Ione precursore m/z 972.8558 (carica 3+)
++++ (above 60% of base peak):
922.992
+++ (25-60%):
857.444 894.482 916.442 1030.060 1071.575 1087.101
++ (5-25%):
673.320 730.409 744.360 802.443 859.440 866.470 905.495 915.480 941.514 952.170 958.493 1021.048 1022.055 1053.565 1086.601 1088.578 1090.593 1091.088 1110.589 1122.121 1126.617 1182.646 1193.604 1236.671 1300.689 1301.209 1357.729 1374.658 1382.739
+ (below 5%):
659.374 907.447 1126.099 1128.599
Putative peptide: AMLEDIAILTGGQM(ox)IAEDLGLKLENLK as its M+1 isotope
Estimated confidence: 0.60
Close rivals: none in contention
Precursor neutral mass: 2915.546 Da (M+1 peak)
Peaks accounted for: b6 at 673.320 | b7 at 744.360 | b8 at 857.444 | y16²⁺ at 894.482 | y17²⁺ at 922.992 | y19-H2O²⁺ at 1021.048 | y19²⁺ at 1030.060 | b10-H2O at 1053.565 | b10 at 1071.575 | y20²⁺ at 1086.601 | y20²⁺ isotope at 1087.101 | b11-H2O at 1110.589 | y21²⁺ at 1122.121 | b11 at 1128.599 | y24²⁺ at 1300.689

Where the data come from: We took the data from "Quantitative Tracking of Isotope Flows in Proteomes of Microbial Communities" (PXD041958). The study develops a proteomic stable isotope probing method that identifies and quantifies 15N incorporation into thousands of proteins from microbial community samples. It was validated with acid mine drainage biofilm standards of known 15N enrichment and then used to follow 15N flow from established into regrowing biofilms over time. These runs are repeat injections of one dynamic SIP sample at the first time point. Experimental condition: organism: acid mine drainage microbial community; material: biofilm; time: time point 0; setting: laboratory bioreactor, 40 °C, aerobic. Digested with trypsin. The peptide ions were fragmented by CID; the mass spectrometer was LTQ Orbitrap Velos.